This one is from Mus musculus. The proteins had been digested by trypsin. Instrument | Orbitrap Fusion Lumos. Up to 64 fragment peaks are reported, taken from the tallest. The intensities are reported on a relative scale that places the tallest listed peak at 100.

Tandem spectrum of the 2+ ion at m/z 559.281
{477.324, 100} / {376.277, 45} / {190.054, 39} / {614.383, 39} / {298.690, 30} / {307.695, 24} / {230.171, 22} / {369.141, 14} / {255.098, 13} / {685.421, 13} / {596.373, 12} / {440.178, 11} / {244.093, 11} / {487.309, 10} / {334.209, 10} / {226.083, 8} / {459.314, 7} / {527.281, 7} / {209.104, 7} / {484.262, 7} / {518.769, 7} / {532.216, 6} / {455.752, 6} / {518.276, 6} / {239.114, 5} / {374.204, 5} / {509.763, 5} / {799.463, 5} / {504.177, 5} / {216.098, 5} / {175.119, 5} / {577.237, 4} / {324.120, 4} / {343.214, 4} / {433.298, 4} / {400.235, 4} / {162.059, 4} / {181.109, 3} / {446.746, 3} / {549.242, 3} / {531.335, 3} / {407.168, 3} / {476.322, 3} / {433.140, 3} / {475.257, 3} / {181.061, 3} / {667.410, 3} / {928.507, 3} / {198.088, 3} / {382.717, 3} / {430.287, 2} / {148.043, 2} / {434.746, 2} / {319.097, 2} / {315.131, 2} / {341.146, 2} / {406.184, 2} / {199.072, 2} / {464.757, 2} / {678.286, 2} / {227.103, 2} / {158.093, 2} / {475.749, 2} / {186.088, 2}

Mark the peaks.
376.277 (y1+ +K[TMT6plex]), 477.324 (y2+ +T), 614.383 (y3+ +H), 685.421 (y4+ +A), 343.214 (y4++), 799.463 (y5+ +N), 400.235 (y5++), 928.507 (y6+ +E), 464.757 (y6++), 190.054 (b1+ +[Acetyl]-M[Oxidation]), 319.097 (b2+ +E), 433.140 (b3+ +N), 504.177 (b4+ +A), 459.314 (y2-H2O+), 596.373 (y3-H2O+), 667.410 (y4-H2O+), 334.209 (y4-H2O++), 455.752 (y6-H2O++), 255.098 (b2-CH4SO+), 369.141 (b3-CH4SO+), 440.178 (b4-CH4SO+), 577.237 (b5-CH4SO+), 678.286 (b6-CH4SO+), 162.059 (a1+), 527.281 (p-CH4SO++), 158.093 (int NA-CO), 181.109 (int AH-CO), 186.088 (int NA), 209.104 (int AH), 216.098 (int EN-CO), 226.083 (int EN-H2O), 239.114 (int HT), 244.093 (int EN), 315.131 (int ENA), 230.171 (whole tag)

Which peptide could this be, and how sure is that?
[Acetyl]-M[Oxidation]ENAHTK[TMT6plex]
Confidence: 99%

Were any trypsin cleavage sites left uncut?
Missed cleavages: none.